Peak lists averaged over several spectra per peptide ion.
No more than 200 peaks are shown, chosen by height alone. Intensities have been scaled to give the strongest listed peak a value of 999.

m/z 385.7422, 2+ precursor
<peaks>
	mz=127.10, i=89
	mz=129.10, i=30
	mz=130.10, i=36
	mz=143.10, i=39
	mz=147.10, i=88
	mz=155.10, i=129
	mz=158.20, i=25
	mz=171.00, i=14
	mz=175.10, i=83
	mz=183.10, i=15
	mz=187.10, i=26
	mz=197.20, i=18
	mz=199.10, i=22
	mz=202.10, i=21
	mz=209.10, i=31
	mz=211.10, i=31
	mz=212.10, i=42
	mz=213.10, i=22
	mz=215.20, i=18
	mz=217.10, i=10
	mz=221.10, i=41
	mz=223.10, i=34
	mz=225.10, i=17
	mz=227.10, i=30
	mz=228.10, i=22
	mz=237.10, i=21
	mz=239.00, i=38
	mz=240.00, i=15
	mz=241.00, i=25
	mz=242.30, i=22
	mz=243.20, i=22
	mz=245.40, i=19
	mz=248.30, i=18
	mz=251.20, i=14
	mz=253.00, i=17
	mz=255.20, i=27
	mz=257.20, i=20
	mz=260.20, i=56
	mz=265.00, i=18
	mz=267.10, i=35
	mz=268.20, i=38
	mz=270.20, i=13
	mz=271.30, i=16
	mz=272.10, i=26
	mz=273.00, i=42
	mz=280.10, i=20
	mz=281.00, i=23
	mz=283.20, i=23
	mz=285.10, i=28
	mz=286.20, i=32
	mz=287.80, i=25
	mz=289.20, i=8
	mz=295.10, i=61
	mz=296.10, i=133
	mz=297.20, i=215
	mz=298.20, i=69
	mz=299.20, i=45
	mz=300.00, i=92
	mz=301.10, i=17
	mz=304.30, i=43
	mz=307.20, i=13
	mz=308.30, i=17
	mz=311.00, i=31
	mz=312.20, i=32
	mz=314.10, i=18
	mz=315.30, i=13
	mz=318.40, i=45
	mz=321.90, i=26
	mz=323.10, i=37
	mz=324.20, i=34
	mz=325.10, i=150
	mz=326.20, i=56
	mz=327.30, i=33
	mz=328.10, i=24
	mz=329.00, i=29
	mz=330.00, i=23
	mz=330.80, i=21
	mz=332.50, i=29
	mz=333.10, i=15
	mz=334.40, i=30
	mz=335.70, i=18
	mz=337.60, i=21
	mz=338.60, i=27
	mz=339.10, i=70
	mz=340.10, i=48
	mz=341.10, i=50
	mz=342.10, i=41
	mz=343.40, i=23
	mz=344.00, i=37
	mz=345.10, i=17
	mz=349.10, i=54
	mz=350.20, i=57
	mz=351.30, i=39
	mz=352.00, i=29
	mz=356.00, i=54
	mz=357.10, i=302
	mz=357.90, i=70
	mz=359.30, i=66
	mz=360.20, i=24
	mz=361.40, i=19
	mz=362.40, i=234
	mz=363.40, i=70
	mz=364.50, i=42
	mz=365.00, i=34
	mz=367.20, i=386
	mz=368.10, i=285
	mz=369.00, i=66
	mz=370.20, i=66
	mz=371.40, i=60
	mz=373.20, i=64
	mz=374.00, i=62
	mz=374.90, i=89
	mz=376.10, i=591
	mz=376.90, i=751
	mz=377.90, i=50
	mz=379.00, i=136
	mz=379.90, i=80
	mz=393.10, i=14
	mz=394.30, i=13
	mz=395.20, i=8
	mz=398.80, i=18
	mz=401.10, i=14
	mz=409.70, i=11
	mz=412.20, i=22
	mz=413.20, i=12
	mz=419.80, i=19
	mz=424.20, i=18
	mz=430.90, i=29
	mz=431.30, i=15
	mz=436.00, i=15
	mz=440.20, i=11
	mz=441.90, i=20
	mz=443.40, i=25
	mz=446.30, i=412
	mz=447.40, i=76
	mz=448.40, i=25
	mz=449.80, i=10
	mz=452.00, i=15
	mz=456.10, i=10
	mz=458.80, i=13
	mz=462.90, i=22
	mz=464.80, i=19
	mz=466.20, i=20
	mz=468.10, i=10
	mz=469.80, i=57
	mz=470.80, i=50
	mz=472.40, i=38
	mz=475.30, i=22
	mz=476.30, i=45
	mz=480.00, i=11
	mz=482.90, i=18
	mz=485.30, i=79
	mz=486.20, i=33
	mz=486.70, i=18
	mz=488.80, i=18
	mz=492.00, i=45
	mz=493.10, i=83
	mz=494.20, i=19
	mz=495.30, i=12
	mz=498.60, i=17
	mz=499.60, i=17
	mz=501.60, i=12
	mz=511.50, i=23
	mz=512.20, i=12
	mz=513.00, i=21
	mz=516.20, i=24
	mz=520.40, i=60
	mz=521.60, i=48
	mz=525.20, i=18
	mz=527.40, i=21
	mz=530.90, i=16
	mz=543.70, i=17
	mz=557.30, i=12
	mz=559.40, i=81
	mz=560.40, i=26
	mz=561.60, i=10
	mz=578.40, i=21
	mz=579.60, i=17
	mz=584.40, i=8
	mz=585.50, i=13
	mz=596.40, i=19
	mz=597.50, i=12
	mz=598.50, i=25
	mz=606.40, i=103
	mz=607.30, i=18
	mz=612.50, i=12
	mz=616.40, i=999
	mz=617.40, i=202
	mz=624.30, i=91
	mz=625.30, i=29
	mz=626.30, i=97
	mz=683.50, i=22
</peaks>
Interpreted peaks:
  147.10 y1 +K
  260.20 y2 +L
  359.30 y3 +V
  446.30 y4 +S
  559.40 y5 +L
  616.40 y6 +G
  357.10 y7^2+ +P
  155.10 b2 +GP
  212.10 b3 +G
  325.10 b4 +L
  412.20 b5 +S
  624.30 b7 +VL
  606.40 b7-18
  127.10 a2
  297.20 a4
  376.90 parent-18^2+
  447.40 y4 iso1
  560.40 y5 iso1
  607.30 b7-18 iso1
  617.40 y6 iso1
  625.30 b7 iso1
Rank 1: GPGLSVLK, 99%
Modified residues: none | Molecular formula: C35H63N9O10 | Calculated mass: 769.4698 Da | Protein: rRNA-processing protein efg1 (efg1, Q09867) | Protein positions: 6-13 | Organism: Schizosaccharomyces pombe | Stretches of unproven order: none

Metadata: This sample is of Schizosaccharomyces pombe origin. Fragmentation mode: CID. MS2 resolution: low (0.5 m/z tolerance).